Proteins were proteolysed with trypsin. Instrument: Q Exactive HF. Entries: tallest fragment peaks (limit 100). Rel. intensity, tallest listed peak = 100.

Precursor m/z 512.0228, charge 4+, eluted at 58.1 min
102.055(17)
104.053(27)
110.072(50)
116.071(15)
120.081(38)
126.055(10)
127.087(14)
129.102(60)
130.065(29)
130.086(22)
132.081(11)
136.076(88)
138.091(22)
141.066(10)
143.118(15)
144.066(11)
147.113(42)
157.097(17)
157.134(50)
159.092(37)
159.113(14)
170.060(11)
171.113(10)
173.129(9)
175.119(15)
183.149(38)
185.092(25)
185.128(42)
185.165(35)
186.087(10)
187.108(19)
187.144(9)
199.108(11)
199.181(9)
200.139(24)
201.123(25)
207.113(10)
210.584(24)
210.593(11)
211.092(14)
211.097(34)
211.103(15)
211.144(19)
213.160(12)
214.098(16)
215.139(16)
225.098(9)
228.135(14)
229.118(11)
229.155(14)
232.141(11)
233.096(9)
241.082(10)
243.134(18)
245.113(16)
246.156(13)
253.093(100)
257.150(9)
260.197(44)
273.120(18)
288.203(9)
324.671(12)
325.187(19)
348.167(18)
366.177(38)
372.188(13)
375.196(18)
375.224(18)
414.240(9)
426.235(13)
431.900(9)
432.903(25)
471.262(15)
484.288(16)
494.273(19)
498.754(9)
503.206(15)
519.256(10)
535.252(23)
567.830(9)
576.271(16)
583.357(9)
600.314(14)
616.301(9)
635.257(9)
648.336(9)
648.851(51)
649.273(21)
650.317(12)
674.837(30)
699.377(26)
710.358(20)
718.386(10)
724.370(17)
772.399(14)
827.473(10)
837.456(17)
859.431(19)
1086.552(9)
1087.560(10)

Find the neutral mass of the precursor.
2044.062 Da, where the mass equals 4 times (m/z − 1.00728).

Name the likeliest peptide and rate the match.
1) VSGQYITPINISPYHDIK (0.99)

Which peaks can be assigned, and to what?
imm(H)	110.072
y1-H2O+	129.102
y1-NH3+	130.086
imm(Y)	136.076
y1+	147.113
a2+	159.113
b2+	187.108
y2+	260.197
int. SGQ	273.120
int. PIN	325.187
int. HDI	366.177
b4+	372.188
y3+	375.224
int. TPIN	426.235
y11+++	432.903
y4-H2O+	494.273
b5+	535.252
b6+	648.336
y11++	648.851
y12++	699.377
y6+	772.399
y14++	837.456
y7+	859.431
y9+	1086.552
y9+ iso1	1087.560

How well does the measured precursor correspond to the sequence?
From the calculated m/z, 512.0230, an error of -0.4 ppm follows.